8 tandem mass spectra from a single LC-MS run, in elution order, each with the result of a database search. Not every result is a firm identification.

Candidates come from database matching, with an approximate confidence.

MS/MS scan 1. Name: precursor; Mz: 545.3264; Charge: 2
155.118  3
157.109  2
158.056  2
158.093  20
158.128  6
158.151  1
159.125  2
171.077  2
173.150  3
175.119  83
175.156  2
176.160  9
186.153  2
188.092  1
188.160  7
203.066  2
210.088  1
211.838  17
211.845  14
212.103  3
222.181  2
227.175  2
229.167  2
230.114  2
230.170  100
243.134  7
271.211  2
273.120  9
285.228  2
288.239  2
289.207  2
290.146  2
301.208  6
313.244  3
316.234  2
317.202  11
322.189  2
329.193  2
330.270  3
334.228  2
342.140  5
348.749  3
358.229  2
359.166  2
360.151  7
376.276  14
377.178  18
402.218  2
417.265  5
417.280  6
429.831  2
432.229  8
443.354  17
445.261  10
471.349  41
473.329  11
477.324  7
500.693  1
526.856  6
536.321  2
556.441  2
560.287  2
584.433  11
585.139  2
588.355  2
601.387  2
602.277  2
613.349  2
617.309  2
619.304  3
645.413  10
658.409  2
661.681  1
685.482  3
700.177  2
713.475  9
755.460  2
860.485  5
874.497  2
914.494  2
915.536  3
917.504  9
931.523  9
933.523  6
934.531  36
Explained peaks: {"y1": 175.119, "y2": 290.146, "y3": 377.178, "y5": 619.304, "b2": 471.349, "b3": 584.433, "b4": 713.475, "b6": 915.536, "y1-H2O": 157.109, "y1-NH3": 158.093, "y2-NH3": 273.120, "y3-H2O": 359.166, "y3-NH3": 360.151, "y5-NH3": 602.277, "a1": 330.270, "a2": 443.354, "a3": 556.441, "a4": 685.482, "prec-H2O(2+)": 536.321, "whole tag": 230.170}
Interpretation: K(+229.16)ILESDR
Assignment confidence: 0.45
Lower-ranked matches: something unlisted - 0.55

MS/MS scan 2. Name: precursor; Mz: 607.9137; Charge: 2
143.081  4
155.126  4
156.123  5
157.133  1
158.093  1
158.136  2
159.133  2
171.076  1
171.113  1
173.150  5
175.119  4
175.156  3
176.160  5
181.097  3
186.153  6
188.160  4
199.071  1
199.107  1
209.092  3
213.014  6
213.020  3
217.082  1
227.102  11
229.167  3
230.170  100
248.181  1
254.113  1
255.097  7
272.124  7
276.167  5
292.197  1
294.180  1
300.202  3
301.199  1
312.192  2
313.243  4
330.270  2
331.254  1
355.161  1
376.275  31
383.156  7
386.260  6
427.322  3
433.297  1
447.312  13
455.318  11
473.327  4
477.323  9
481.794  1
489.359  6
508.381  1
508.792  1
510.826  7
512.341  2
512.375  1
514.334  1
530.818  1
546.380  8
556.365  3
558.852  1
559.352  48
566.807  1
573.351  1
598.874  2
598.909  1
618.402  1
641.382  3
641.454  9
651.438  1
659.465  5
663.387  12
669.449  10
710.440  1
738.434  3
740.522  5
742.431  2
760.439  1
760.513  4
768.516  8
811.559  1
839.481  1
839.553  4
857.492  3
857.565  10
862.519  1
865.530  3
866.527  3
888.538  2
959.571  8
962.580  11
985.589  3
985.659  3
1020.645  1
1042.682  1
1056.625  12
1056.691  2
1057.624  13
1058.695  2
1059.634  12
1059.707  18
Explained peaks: {"y1": 376.275, "y2": 447.312, "y3": 546.380, "y4": 659.465, "y5": 760.513, "y6": 857.565, "b2": 455.318, "b3": 556.365, "b4": 669.449, "b5": 768.516, "b6": 839.553, "y4-H2O": 641.454, "b4-H2O": 651.438, "a1": 330.270, "a2": 427.322, "a5": 740.522, "a6": 811.559, "prec-H2O(2+)": 598.909, "whole tag": 230.170}
Interpretation: K(+229.16)PTLVAK(+229.16)
Assignment confidence: 0.90
Calculated mass: 1213.8164 Da; Taxon: Mus musculus; Order taken from the database: none

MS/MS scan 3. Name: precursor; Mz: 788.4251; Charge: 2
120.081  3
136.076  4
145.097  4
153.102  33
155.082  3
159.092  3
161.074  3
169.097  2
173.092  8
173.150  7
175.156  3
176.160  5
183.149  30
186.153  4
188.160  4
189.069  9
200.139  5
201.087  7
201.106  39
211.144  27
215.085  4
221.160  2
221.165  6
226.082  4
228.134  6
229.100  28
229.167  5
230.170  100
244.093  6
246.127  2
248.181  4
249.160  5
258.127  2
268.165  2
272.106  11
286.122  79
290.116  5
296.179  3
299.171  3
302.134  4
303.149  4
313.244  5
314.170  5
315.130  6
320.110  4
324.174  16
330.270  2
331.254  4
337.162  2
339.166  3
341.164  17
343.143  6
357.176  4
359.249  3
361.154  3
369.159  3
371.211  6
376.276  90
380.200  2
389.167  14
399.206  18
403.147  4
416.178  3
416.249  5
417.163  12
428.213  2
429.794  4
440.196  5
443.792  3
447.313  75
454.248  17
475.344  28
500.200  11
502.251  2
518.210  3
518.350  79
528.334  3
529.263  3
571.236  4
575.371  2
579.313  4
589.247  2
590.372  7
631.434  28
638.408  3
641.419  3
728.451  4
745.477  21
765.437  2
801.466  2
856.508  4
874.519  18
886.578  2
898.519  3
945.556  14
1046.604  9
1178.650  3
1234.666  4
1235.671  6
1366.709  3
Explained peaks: {"y1": 376.276, "y2": 447.313, "y3": 518.350, "y4": 631.434, "y5": 745.477, "y6": 874.519, "y7": 945.556, "y8": 1046.604, "y10": 1234.666, "b2": 211.144, "b4": 399.206, "y1-NH3": 359.249, "y5-NH3": 728.451, "y6-H2O": 856.508, "b3-H2O": 324.174, "a2": 183.149, "a4": 371.211, "internal GMT-H2O": 272.106, "internal PMG": 286.122, "internal GMT": 290.116, "internal NLA": 299.171, "internal TAE": 302.134, "internal AEN": 315.130, "internal MGM": 320.110, "internal ENL-H2O": 339.166, "internal ENL": 357.176, "internal GMTA": 361.154, "internal TAEN": 416.178, "internal PMGM": 417.163, "internal AENL": 428.213, "internal PMGMT": 518.210, "internal PMGMTA": 589.247, "whole tag": 230.170, "y10 isotope": 1235.671}
Interpretation: LPMGMTAENLAAK(+229.16)
Assignment confidence: 0.99
Calculated mass: 1574.8363 Da; Taxon: Mus musculus; Order taken from the database: L1-P2

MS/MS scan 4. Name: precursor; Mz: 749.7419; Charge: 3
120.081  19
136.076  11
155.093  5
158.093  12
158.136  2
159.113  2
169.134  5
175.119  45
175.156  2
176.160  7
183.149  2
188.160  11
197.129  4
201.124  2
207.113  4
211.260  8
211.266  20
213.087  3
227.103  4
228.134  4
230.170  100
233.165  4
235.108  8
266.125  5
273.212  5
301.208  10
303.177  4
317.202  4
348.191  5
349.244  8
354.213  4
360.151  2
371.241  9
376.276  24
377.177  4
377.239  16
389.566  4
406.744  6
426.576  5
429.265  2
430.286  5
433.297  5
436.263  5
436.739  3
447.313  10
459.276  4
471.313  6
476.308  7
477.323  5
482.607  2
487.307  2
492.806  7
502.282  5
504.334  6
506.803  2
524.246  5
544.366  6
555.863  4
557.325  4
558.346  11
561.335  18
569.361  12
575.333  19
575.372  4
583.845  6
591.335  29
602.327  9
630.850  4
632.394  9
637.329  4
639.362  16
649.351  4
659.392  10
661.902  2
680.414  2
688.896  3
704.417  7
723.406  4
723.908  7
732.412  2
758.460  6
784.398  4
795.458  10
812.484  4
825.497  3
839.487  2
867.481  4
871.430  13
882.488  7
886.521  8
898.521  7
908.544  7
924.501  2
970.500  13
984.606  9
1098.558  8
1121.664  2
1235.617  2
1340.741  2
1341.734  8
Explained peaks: {"y1": 175.119, "y3": 377.177, "y4": 524.246, "y5": 637.329, "y6": 784.398, "y7": 871.430, "y8": 970.500, "y9": 1098.558, "y10": 1235.617, "b1": 317.202, "b2": 430.286, "b5": 812.484, "b5(2+)": 406.744, "b7(2+)": 506.803, "b8(2+)": 575.333, "b9(2+)": 639.362, "b10(2+)": 688.896, "b11(2+)": 732.412, "y1-NH3": 158.093, "y3-NH3": 360.151, "b3-NH3": 569.361, "b5-NH3": 795.458, "b6-NH3": 882.488, "b9-NH3(2+)": 630.850, "b11-H2O(2+)": 723.406, "internal SFL": 348.191, "imm. F": 120.081, "whole tag": 230.170, "b11-H2O(2+) isotope": 723.908}
Interpretation: (+229.16)-SLRPESLHQVSFLFSDR
Assignment confidence: 0.99
Calculated mass: 2246.2011 Da; Specificity: one end was not made by the enzyme; Order taken from the database: R3-E5, S6-L7, S15-D16

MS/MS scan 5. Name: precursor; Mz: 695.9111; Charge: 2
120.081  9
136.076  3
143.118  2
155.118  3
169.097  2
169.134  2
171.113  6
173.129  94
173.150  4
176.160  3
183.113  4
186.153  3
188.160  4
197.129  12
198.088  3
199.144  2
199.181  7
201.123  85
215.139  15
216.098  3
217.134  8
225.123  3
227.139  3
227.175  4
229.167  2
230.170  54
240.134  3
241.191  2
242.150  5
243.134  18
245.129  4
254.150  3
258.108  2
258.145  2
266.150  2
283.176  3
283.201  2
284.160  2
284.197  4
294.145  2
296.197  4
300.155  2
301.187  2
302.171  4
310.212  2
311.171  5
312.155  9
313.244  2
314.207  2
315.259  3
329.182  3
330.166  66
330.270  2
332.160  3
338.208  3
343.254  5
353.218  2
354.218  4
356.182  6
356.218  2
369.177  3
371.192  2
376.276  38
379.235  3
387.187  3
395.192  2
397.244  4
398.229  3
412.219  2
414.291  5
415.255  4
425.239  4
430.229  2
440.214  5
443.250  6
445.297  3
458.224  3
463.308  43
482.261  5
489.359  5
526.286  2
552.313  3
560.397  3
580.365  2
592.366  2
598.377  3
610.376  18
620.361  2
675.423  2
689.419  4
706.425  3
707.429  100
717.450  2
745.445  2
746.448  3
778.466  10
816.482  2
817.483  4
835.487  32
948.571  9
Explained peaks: {"y1": 376.276, "y2": 463.308, "y3": 610.376, "y4": 707.429, "y5": 778.466, "y6": 835.487, "y7": 948.571, "b2": 201.123, "b3": 330.166, "b4": 443.250, "y2-H2O": 445.297, "y3-H2O": 592.366, "y4-H2O": 689.419, "y6-H2O": 817.483, "b2-H2O": 183.113, "b3-H2O": 312.155, "b4-H2O": 425.239, "a2": 173.129, "a3": 302.171, "a4": 415.255, "internal IG-CO": 143.118, "internal AP": 169.097, "internal IG": 171.113, "internal II-CO": 199.181, "internal LE-CO": 215.139, "internal PF-CO": 217.134, "internal LE-H2O": 225.123, "internal II": 227.175, "internal IGA": 242.150, "internal LE": 243.134, "internal PF": 245.129, "internal IIG": 284.197, "internal PFS": 332.160, "internal LEI-H2O": 338.208, "internal LEI": 356.218, "imm. F": 120.081, "whole tag": 230.170}
Interpretation: SLEIIGAPFSK(+229.16)
Assignment confidence: 0.99
Calculated mass: 1389.8071 Da; Order taken from the database: S1-L2

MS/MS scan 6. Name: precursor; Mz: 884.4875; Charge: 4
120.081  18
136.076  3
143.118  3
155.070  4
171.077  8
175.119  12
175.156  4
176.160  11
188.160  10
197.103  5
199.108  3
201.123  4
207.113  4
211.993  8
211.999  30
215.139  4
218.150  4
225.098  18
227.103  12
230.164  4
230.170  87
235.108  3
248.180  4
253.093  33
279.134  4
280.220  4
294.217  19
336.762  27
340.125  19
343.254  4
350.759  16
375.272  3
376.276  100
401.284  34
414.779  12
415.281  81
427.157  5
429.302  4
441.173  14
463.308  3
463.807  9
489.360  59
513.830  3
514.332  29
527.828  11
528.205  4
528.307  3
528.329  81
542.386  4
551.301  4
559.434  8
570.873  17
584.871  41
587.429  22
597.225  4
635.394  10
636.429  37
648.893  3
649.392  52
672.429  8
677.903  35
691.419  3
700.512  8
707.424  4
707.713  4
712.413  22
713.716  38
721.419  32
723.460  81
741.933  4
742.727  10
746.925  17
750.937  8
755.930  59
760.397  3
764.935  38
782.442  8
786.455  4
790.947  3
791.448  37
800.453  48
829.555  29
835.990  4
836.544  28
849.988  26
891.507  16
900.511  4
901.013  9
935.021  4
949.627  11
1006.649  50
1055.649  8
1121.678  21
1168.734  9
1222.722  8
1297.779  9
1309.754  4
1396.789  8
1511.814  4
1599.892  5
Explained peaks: {"y1": 376.276, "y2": 489.360, "y3": 636.429, "y4": 723.460, "y5": 836.544, "y6": 949.627, "y7": 1006.649, "y8": 1121.678, "y9": 1222.722, "y10": 1309.754, "y11": 1396.789, "y12": 1511.814, "b1": 587.429, "b1(2+)": 294.217, "b2": 700.512, "b2(2+)": 350.759, "b3": 829.555, "b3(2+)": 415.281, "b4(2+)": 463.807, "b5": 1055.649, "b5(2+)": 528.329, "b6": 1168.734, "b6(2+)": 584.871, "b7": 1297.779, "b7(2+)": 649.392, "b8(2+)": 677.903, "b9(2+)": 721.419, "b10(2+)": 764.935, "b11": 1599.892, "b11(2+)": 800.453, "b12(2+)": 849.988, "b13(2+)": 900.511, "b16(3+)": 713.716, "b17(3+)": 742.727, "b9-H2O(2+)": 712.413, "b10-H2O(2+)": 755.930, "b11-H2O(2+)": 791.448, "b13-H2O(2+)": 891.507, "b14-H2O(2+)": 935.021, "a1": 559.434, "internal SH-CO": 197.103, "internal EP-CO": 199.108, "internal VT": 201.123, "internal SF-CO": 207.113, "internal SH": 225.098, "internal EP": 227.103, "internal SF": 235.108, "internal HD": 253.093, "internal SHD": 340.125, "internal SHDS": 427.157, "internal TSHD": 441.173, "imm. F": 120.081, "whole tag": 230.170}
Interpretation: (+229.16)-K(+229.16)IEPELEGSSAVTSHDSSTN(+0.98)GLISFIK(+229.16)
Assignment confidence: 0.99
Calculated mass: 3533.9073 Da; Taxon: Mus musculus; Order taken from the database: S14-H15

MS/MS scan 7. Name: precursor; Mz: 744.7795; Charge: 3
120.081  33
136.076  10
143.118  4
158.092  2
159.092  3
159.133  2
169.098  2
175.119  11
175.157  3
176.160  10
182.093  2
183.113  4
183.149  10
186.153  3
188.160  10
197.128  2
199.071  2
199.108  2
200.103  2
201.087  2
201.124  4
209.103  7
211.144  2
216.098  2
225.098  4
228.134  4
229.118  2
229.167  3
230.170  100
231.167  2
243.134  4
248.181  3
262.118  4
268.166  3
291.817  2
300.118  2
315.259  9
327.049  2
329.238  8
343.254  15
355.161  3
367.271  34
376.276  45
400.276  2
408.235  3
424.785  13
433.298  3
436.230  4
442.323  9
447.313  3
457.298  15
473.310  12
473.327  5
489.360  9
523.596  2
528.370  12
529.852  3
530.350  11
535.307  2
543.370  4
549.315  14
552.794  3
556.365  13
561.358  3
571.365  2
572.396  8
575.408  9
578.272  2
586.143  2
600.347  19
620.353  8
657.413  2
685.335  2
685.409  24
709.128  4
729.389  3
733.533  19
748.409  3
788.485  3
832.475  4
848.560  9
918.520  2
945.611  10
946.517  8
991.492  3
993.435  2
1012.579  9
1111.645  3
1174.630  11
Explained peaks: {"y1": 376.276, "y2": 733.533, "y2(2+)": 367.271, "y3": 848.560, "y3(2+)": 424.785, "y4": 945.611, "y4(2+)": 473.310, "y5(2+)": 529.852, "b1": 343.254, "b2": 400.276, "b3": 457.298, "b4": 556.365, "b5": 685.409, "b6": 832.475, "b7": 946.517, "b9": 1174.630, "a1": 315.259, "a4": 528.370, "a5": 657.413, "a7": 918.520, "imm. F": 120.081, "whole tag": 230.170}
Interpretation: (+229.16)-LGGVEFNIDLPN(+0.98)K(+229.16)K(+229.16)
Assignment confidence: 0.99
Calculated mass: 2231.3134 Da; Taxon: Mus musculus; Order taken from the database: I8-D9

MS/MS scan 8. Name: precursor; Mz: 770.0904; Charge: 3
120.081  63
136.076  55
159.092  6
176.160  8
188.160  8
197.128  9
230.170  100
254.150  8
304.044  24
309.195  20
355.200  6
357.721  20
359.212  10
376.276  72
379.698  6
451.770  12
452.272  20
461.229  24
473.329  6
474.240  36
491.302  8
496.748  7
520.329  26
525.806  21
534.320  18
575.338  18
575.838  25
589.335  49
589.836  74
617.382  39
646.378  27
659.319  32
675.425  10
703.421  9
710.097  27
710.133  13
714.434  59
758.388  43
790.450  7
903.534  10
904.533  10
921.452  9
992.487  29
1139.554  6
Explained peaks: {"y1": 376.276, "y3": 520.329, "y4": 617.382, "y4(2+)": 309.195, "y5": 714.434, "y5(2+)": 357.721, "b1": 359.212, "b2": 474.240, "b4": 659.319, "b5": 758.388, "b6": 921.452, "b7": 992.487, "b8": 1139.554, "y8-H2O(2+)": 491.302, "imm. F": 120.081, "imm. Y": 136.076, "whole tag": 230.170}
Interpretation: (+229.16)-EN(+0.98)NAVYAFLGLTAPPGSK(+229.16)
Assignment confidence: 0.95
Calculated mass: 2307.2516 Da; Taxon: Mus musculus; Order taken from the database: N3-A4, L9-A13, G16-S17

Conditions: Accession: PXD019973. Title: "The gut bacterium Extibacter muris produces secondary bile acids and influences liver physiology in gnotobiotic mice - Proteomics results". Sample from Mus musculus. Sample conditions: material: liver. The digest was prepared with trypsin. The data come from Q Exactive HF.